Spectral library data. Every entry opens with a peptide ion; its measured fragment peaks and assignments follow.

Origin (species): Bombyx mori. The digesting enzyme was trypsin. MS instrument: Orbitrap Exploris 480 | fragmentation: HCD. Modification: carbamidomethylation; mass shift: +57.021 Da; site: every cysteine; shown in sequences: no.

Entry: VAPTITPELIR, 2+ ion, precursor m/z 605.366
129.102|36
130.086|15
136.076|16
141.102|8
143.118|13 a2
147.113|24
169.134|33
171.113|26 b2
175.088|12
175.119|20 y1
181.097|20
183.149|10
187.145|26
197.128|8
199.108|34
215.140|13
217.137|24
233.165|100
261.160|35
289.162|22
294.182|11
344.197|17
346.177|8
357.252|16
362.208|14
403.207|9
520.314|14 y9^2+
532.249|17
627.385|35 y5
716.311|12
717.303|11
728.433|34 y6
734.322|36
801.422|14
821.422|10
841.516|33 y7
847.408|22
942.569|29 y8
948.456|65
1039.614|17 y9
ID confidence: almost certain

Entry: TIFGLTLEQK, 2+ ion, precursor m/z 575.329
120.081|20 imm(F)
129.103|4 y1-H2O
130.087|2 y1-NH3
136.076|2
142.123|3
143.118|3
147.113|4 y1
159.092|2
175.119|2
185.165|3
187.145|100 a2
205.098|3 int. FG
215.140|21 b2
233.166|2
254.150|2 int. GLT-H2O
257.162|3 y2-H2O
258.109|1 int. EQ
258.146|5 y2-NH3
272.160|2 int. GLT
275.172|6 y2
288.203|2
318.182|2 int. IFG
386.203|6 y3-H2O
401.220|4 b4-H2O
404.214|5 y3
419.232|4 b4
514.297|3
517.299|5 y4
530.262|2
532.313|1 b5
618.347|9 y5
643.358|2
661.366|2
731.432|5 y6
772.414|2
788.454|16 y7
843.457|2
917.515|2 y8-H2O
927.567|1
935.522|32 y8
ID confidence: almost certain